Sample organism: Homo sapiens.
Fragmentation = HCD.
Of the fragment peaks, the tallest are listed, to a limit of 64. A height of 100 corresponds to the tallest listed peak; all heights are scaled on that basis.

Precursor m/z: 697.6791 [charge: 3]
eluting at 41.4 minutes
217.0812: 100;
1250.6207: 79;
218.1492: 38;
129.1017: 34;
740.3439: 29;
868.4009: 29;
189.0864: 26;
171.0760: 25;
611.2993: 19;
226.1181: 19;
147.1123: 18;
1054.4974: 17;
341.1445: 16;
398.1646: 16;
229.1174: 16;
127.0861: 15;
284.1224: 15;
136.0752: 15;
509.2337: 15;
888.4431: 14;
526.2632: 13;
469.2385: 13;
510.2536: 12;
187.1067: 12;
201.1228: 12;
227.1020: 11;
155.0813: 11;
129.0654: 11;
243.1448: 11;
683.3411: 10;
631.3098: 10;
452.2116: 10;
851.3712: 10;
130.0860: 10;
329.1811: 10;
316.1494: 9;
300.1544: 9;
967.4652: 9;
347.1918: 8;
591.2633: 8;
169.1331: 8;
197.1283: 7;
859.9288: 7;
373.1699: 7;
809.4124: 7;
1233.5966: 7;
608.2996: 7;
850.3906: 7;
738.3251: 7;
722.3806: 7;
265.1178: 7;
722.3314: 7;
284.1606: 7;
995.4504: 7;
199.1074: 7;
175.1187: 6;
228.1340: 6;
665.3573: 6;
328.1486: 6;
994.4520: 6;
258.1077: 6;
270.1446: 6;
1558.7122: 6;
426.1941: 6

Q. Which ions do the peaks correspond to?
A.
y1 +K	147.1123
y2 +A	218.1492
y3 +E	347.1918
y4 +Y	510.2536
y5 +T	611.2993
y6 +E	740.3439
y7 +Q	868.4009
y8 +V	967.4652
y9 +S	1054.4974
y11 +PV	1250.6207
y15 2+	859.9288
y16 2+ +G	888.4431
b2 +TD	217.0812
b3 +V	316.1494
b4 +G	373.1699
y1-H2O	129.1017
y1-NH3	130.0860
y2-NH3	201.1228
y3-H2O	329.1811
y6-H2O	722.3314
y7-H2O	850.3906
y7-NH3	851.3712
y7-NH3 2+	426.1941
y11-NH3	1233.5966
b5-H2O	452.2116
a2	189.0864
internal-GP-CO	127.0861
internal-GP	155.0813
internal-PV-CO	169.1331
internal-VS	187.1067
internal-PV	197.1283
internal-PE-CO	199.1074
internal-PE	227.1020
internal-VQ	228.1340
internal-NK	243.1448
internal-QE	258.1077
internal-TY	265.1178
internal-GPE	284.1224
internal-PVS	284.1606
internal-PEN	341.1445
internal-GPEN	398.1646
internal-PENK	469.2385
internal-PENKPV	665.3573
imm(Y)	136.0752

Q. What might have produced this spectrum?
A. TDVGPENKPVSVQETYEAK (99%)

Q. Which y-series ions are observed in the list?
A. y1, y2, y3, y4, y5, y6, y7, y8, y9, y11, y15 and y16.

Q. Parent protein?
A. Septin-10 (SEPTIN10, Q9P0V9), residues 333 to 351.

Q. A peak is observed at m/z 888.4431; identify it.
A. The peak at m/z 888.4431 is the ion y16 2+, which here means the last 16 residues (GPENKPVSVQETYEAK), charge 2+.

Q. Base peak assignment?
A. What appears at m/z 217.0812 is b2, namely the first 2 residues (TD), charge 1+.